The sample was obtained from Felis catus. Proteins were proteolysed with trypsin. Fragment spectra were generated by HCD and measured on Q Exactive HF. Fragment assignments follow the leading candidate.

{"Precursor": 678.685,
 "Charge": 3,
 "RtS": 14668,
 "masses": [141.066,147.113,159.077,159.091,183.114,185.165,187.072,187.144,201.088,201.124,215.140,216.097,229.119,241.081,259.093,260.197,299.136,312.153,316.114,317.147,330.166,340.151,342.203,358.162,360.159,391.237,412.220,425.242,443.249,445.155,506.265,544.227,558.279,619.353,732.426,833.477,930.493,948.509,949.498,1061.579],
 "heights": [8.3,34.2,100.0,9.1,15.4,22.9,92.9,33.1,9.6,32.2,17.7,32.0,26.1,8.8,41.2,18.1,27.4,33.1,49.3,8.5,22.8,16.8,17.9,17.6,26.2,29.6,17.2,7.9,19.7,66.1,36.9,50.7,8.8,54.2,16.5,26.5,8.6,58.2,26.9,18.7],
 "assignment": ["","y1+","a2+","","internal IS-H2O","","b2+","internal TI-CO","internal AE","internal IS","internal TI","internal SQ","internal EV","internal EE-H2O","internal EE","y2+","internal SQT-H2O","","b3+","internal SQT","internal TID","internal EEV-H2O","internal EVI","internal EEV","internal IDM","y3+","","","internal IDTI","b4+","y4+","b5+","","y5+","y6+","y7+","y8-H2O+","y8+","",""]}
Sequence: DAEEVISQTIDTIIDMIK
Conf.: very high
Close rivals: none in contention
Chemical formula: C87H148N20O33S
Monoisotopic mass: 2033.0238 Da
Explained intensity: 87%
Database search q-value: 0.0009
Protein: VWFA domain-containing protein (COL6A1, A0ABI8AFY4)
Measured neutral mass: 2033.033 Da
Residues the ladder does not order: D1-A2, I6-I10